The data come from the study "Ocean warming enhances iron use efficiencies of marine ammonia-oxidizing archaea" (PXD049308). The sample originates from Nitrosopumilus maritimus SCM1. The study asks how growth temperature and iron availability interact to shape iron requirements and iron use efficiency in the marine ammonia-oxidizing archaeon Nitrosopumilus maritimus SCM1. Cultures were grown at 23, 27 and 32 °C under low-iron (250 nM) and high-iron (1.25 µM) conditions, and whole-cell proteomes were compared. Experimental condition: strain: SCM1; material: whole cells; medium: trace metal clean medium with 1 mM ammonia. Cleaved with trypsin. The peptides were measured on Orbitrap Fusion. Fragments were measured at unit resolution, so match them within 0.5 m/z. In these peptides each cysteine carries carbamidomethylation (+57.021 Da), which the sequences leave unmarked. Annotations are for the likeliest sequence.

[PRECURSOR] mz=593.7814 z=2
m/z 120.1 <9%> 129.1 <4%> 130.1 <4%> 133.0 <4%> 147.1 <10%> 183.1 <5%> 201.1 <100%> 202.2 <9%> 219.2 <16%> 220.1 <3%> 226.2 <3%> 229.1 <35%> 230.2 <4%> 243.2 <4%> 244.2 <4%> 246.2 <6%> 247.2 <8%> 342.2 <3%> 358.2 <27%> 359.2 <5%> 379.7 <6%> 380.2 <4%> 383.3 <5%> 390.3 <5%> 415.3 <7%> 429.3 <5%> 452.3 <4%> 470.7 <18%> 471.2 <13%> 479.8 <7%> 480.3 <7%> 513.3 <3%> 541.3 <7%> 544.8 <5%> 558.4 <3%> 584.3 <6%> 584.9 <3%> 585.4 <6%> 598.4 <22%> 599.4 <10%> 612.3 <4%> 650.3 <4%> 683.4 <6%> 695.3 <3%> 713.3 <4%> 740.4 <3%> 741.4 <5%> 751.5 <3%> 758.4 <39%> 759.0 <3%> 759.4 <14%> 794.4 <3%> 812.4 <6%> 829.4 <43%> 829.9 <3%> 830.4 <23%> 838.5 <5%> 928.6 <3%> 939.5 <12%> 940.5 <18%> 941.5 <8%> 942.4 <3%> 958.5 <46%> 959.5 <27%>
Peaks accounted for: 147.1 [y1 +K] | 246.2 [y2 +V] | 383.3 [y3 +H] | 541.3 [y5 +GT] | 598.4 [y6 +G] | 758.4 [y7 +C] | 379.7 [y7²⁺] | 829.4 [y8 +A] | 415.3 [y8²⁺] | 958.5 [y9 +E] | 479.8 [y9²⁺] | 229.1 [b2 +DI] | 358.2 [b3 +E] | 429.3 [b4 +A] | 129.1 [y1-H2O] | 740.4 [y7-H2O] | 741.4 [y7-NH3] | 812.4 [y8-NH3] | 940.5 [y9-H2O] | 470.7 [y9-H2O²⁺] | 201.1 [a2] | 359.2 [b3 M+1] | 599.4 [y6 M+1] | 959.5 [y9 M+1]
Proposed peptide: DIEACGGTHVK [99%]
Modified residues: only the fixed ones
Backbone bonds with an ion: 8 of 10
Source protein: Alanine--tRNA ligase (alaS, A9A565)
Protein positions: 687-697
Residues the ladder does not order: D1-I2, G7-T8